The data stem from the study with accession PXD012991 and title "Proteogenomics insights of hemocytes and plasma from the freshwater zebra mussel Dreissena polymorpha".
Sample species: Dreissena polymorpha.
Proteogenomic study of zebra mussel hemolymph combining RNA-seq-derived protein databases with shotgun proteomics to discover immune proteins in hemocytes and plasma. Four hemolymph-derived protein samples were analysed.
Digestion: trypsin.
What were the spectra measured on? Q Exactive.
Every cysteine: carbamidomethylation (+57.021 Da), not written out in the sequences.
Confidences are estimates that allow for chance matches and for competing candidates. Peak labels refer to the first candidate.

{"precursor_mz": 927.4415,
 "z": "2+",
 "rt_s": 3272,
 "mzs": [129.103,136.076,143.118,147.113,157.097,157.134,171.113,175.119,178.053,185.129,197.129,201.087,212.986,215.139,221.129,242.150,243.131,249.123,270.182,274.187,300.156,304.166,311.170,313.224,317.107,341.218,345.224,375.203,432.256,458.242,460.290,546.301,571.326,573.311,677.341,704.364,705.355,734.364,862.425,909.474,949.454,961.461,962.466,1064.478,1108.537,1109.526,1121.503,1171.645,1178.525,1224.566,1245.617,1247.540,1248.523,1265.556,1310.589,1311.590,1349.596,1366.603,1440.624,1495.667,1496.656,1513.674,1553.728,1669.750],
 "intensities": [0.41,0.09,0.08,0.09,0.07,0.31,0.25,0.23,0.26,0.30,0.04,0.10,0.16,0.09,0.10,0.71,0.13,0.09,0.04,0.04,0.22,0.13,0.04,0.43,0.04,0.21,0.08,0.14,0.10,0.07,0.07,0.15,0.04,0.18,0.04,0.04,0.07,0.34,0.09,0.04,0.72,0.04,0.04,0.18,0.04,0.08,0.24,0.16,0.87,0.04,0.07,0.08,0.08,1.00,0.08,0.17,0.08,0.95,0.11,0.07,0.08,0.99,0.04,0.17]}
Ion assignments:
int GV-CO 129.103
int IG-CO 143.118
int GV 157.097
a2 157.134
int IG 171.113
y1 175.119
b2 185.129
int FT-CO 221.129
b3 242.150
int FT 249.123
int IGV 270.182
y2 274.187
int GVF 304.166
a4 313.224
int SGGD 317.107
b4 341.218
y3 345.224
y4 432.256
y5 546.301
b6-H2O 571.326
y6 677.341
y7 734.364
y8 862.425
y9 949.454
y10 1064.478
y11 1121.503
y12 1178.525
y13-H2O 1247.540
y13-NH3 1248.523
y13 1265.556
y14 1366.603
y15-H2O 1495.667
y15-NH3 1496.656
y15 1513.674
y17 1669.750
Proposed peptides:
1) AIGVFTSGGDSQGMNSAVR, probability 0.99
PTMs: none | Mass error: -2.9 ppm | Protein: ATP-dependent 6-phosphofructokinase (DPMN_022614, A0A9D4NMT4) | Residues: 33-51 | Residues the ladder does not order: A1-I2